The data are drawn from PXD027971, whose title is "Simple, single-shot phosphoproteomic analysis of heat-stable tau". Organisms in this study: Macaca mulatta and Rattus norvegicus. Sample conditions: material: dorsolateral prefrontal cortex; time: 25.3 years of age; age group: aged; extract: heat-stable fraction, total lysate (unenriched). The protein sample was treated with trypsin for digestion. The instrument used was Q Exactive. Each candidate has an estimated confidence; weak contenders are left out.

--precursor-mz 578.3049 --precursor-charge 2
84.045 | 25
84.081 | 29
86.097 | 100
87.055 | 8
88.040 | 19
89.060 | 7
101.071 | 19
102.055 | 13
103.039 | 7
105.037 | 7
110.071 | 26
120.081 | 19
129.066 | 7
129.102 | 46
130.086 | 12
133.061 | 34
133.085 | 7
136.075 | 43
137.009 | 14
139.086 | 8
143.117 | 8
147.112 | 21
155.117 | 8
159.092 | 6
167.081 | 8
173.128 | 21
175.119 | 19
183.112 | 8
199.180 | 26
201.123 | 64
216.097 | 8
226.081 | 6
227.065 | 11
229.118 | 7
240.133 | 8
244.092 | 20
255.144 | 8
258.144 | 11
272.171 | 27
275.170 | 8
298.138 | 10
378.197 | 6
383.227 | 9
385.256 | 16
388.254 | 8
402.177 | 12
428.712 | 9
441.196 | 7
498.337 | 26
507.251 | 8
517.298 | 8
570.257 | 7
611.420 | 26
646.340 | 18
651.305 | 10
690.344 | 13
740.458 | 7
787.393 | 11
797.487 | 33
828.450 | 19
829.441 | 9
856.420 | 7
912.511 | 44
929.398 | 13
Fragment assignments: 84.045 (immonium E-H2O) | 86.097 (immonium L/I) | 88.040 (a1) | 101.071 (immonium Q) | 102.055 (immonium E) | 175.119 (y1) | 216.097 (a2) | 226.081 (b2-H2O) | 227.065 (b2-NH3) | 244.092 (b2) | 255.144 (y2-NH3) | 272.171 (y2) | 385.256 (y3) | 498.337 (y4) | 611.420 (y5) | 740.458 (y6) | 797.487 (y7) | 912.511 (y8)
Assignment: DQDGEILLPR, 99%
Mass error: +1.8 ppm | Bonds covered: 8 of 9 | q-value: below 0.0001 | Observed mass: 1154.595 Da